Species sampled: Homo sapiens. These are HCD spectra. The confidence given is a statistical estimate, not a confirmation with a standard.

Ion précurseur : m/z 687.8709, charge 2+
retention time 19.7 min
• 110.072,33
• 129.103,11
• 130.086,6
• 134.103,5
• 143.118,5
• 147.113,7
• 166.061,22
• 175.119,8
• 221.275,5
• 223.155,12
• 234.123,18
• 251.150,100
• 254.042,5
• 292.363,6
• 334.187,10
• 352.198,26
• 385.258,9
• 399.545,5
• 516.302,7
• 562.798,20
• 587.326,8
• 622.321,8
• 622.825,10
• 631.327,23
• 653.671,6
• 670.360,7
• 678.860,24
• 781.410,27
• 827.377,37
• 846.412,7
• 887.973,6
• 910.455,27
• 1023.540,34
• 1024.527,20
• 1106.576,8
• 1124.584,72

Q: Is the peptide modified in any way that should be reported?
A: No, none.

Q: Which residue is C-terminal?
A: R, that is, arginine.

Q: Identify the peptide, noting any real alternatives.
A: LHTLEGHAMPIR, 0.99

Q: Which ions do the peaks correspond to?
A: imm H (110.072); y1 (175.119); a2 (223.155); b2 (251.150); b3-H2O (334.187); b3 (352.198); y3 (385.258); y4 (516.302); y10 2+ (562.798); y5 (587.326); y11-H2O 2+ (622.321); y11-H2O 2+ isotope (622.825); y11 2+ (631.327); parent-H2O 2+ (678.860); y7 (781.410); y8 (910.455); y9 (1023.540); y10-H2O (1106.576); y10 (1124.584)

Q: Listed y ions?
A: y1, y3, y4, y5, y7, y8, y9, y10 and y11.

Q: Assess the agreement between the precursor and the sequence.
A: That is an error of +2.5 ppm, since the calculated m/z is 687.8692.